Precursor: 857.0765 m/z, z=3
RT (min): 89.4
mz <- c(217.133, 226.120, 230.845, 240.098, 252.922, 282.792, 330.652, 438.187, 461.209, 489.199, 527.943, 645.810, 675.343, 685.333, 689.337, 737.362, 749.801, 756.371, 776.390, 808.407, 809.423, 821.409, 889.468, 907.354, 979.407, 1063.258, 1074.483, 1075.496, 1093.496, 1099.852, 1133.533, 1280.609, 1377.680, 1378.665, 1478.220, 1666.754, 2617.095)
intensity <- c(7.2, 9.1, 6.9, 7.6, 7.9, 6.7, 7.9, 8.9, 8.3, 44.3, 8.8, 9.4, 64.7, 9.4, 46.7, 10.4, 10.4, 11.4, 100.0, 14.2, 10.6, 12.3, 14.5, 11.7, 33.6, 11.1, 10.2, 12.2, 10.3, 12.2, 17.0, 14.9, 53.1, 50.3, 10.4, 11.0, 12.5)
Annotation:
  675.343 y6
  776.390 y7 +T
  889.468 y8 +I
  1133.533 y10 +DE
  1280.609 y11 +F
  1377.680 y12 +P
  689.337 y12²⁺
  979.407 b9
  1074.483 b10-H2O
  489.199 PFDE internal
Sequences that fit: {"SESNEDLFGLVPFDEITGSQQQK at M+1": "probable"}
Molecular formula: C111H170N28O42
Monoisotopic mass: 2567.2027 Da
Intensity explained: 56%
Bonds covered: 7 of 22
From protein: BMP-2-inducible protein kinase (BMP2K, Q9NSY1)
Taxon: Homo sapiens
Precursor neutral mass: 2568.208 Da (M+1 peak)

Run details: organism=Homo sapiens. Recorded for this sample: strain: U2OS; extract: His10-SUMO-2 conjugate purification (denaturing). Enzyme used for proteolysis: trypsin. Ion dissociation was performed by HCD.